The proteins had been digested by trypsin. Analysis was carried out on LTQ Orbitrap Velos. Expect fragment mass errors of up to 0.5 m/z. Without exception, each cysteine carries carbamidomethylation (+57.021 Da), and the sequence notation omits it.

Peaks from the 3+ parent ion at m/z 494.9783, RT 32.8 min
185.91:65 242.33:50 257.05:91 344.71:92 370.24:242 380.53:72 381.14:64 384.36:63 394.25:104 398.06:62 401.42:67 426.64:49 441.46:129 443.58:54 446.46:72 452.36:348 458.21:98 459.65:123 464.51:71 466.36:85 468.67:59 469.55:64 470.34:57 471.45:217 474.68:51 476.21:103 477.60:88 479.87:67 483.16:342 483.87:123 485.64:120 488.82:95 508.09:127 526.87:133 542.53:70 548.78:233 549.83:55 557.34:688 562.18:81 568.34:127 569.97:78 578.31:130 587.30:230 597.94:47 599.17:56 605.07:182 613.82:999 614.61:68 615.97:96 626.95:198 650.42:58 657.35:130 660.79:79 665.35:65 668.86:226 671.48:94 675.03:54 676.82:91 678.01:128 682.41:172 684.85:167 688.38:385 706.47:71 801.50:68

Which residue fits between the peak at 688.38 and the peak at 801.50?
The two peaks differ by 113.12; this matches leucine or isoleucine (L/I), residue mass 113.08.

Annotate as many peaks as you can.
y11++ = 613.82; y10++ = 557.34; y6 = 688.38; y12+++ or b5-NH3 = 452.36; b4 = 370.24; y5 = 587.30; b13++ or y12-H2O++ = 668.86; b7 = 682.41; y12++ = 678.01; b6 = 568.34; y9++ = 508.09; y8++ = 458.21; y6++ = 344.71; b3 = 257.05; b10++ = 477.60; y13++ = 706.47; y7 = 801.50; y7++ = 401.42; b7-NH3 = 665.35

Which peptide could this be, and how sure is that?
- AGKIVVNLTGRLNK, probability 99%

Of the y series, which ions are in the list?
y5, y6, y7, y8, y9, y10, y11, y12 and y13.

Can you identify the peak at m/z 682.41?
The ion observed at m/z 682.41 is b7. It represents the first 7 residues (AGKIVVN), charge 1+.